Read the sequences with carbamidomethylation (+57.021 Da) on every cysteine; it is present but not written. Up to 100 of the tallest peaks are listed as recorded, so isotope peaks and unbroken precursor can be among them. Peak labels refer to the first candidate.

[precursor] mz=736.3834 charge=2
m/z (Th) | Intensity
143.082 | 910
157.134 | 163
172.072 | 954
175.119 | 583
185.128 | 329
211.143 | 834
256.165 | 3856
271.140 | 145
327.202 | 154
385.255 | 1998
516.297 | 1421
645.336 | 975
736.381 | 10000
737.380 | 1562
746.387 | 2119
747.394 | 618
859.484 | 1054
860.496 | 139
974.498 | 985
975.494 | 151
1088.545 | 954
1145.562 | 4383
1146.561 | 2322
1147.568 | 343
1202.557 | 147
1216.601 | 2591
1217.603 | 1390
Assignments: 175.119 = y1 +R; 385.255 = y3 +PI; 516.297 = y4 +M; 645.336 = y5 +E; 746.387 = y6 +T; 974.498 = y8 +DL; 1088.545 = y9 +N; 1145.562 = y10 +G; 1216.601 = y11 +A; 143.082 = b2 +AA; 256.165 = b3 +L; 327.202 = b4 +A; 736.381 = p 2+; 157.134 = int AL-CO; 172.072 = int GN; 185.128 = int AL; 211.143 = int PI; 747.394 = y6 iso1; 975.494 = y8 iso1; 1146.561 = y10 iso1; 1147.568 = y10 iso2; 1217.603 = y11 iso1
ID: AALAGNDLTEMPIR [very strong, 99%]
PTMs: none
Elemental formula: C62H106N18O21S
Calculated monoisotopic mass: 1470.7501 Da
Explained intensity: 93%
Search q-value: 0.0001
Neutral mass: 1470.752 Da

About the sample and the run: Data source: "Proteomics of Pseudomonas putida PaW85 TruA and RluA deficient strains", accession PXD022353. The sample was prepared from Pseudomonas putida KT2440. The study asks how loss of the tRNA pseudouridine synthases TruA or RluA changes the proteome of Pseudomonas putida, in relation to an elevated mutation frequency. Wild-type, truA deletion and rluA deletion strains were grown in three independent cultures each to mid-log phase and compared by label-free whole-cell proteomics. Sample details: strain: PaW85 (KT2440 isogenic); material: whole cells; genotype: truA deletion; medium: M9 glucose + casamino acids; time: mid-log phase. The proteins underwent trypsin digestion. Note that the instrument was LTQ Orbitrap XL.